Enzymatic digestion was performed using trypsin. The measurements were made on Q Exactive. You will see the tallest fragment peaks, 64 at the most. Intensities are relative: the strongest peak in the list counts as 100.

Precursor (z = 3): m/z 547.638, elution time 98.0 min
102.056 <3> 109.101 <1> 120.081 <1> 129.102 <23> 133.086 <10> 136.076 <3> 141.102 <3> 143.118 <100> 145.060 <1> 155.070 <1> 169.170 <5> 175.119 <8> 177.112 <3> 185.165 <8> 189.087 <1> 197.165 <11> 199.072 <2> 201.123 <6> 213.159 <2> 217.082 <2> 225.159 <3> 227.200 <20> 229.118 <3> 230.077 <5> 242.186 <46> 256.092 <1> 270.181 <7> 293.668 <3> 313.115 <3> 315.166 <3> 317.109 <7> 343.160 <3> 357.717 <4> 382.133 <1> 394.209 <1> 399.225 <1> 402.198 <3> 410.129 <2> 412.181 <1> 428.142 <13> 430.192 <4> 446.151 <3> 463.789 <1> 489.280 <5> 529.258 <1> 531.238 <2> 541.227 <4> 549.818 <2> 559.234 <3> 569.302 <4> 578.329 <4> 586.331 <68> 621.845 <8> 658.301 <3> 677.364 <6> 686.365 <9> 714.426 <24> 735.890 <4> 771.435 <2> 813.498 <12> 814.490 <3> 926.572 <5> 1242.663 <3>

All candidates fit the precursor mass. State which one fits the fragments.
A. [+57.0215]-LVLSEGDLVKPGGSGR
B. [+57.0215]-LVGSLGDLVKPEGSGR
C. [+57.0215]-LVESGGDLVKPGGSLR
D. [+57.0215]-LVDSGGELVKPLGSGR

Candidate C: [+57.0215]-LVESGGDLVKPGGSLR.

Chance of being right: 0.85
Explained peaks: imm E 102.06, a1 143.12, internal SG 145.06, y1 175.12, internal LV-CO 185.17, internal ES-CO 189.09, internal ES-H2O 199.07, internal SL 201.12, internal LV 213.16, internal ES 217.08, internal VE 229.12, internal GGD 230.08, a2 242.19, b2 270.18, y6^2+ 293.67, internal GGSL 315.17, internal SGGD 317.11, internal GGDL 343.16, y7^2+ 357.72, b3 399.23, y9^2+ 463.79, y5 489.28, y11^2+ 549.82, y6-NH3 569.30, y12^2+ 578.33, y6 586.33, y13^2+ 621.85, b14^2+ 677.36, y14^2+ 686.37, y7 714.43, y15^2+ 735.89, y8 813.50, y9 926.57, y13 1242.66